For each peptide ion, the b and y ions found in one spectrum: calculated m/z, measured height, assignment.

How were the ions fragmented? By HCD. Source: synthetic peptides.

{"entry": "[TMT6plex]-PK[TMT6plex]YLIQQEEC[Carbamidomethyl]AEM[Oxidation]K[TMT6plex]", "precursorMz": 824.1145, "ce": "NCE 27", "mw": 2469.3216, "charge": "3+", "peaks": {"342.74": [5, "b2++"], "362.20": [3, "y4++"], "376.28": [38, "y1"], "424.28": [16, "b3++"], "442.21": [14, "y5++"], "480.82": [59, "b4++"], "506.74": [3, "y6++"], "523.31": [24, "y2"], "537.36": [81, "b5++"], "601.39": [92, "b6++"], "635.29": [5, "y8++"], "652.35": [24, "y3"], "665.42": [81, "b7++"], "684.48": [3, "b2"], "699.32": [5, "y9++"], "723.39": [30, "y4"], "729.94": [95, "b8++"], "794.46": [100, "b9++"], "847.54": [3, "b3"], "874.48": [46, "b10++"], "883.42": [24, "y5"], "909.99": [30, "b11++"], "960.63": [5, "b4"], "974.52": [30, "b12++"], "1012.46": [16, "y6"], "1048.03": [5, "b13++"], "1073.71": [14, "b5"], "1141.51": [14, "y7"], "1201.77": [11, "b6"], "1269.57": [8, "y8"], "1329.83": [3, "b7"], "1397.62": [5, "y9"], "1458.87": [3, "b8"]}}

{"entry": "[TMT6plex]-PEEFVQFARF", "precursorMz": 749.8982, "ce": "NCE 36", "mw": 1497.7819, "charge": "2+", "peaks": {"322.19": [8, "y2"], "393.22": [17, "y3"], "456.27": [42, "b2"], "540.29": [17, "y4"], "585.31": [58, "b3"], "667.36": [58, "b9++"], "668.35": [17, "y5"], "732.38": [100, "b4"], "767.42": [25, "y6"], "831.45": [75, "b5"], "914.49": [33, "y7"], "959.50": [75, "b6"], "1043.53": [33, "y8"], "1106.57": [17, "b7"], "1172.57": [8, "y9"], "1177.61": [17, "b8"]}}

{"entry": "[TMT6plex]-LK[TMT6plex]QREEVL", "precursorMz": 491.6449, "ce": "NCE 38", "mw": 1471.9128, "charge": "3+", "peaks": {"132.10": [68, "y1"], "231.17": [41, "y2"], "343.25": [15, "b1"], "350.76": [29, "b2++"], "414.79": [29, "b3++"], "557.36": [29, "b5++"], "565.84": [29, "y7++"], "621.88": [100, "b6++"], "671.42": [18, "b7++"]}}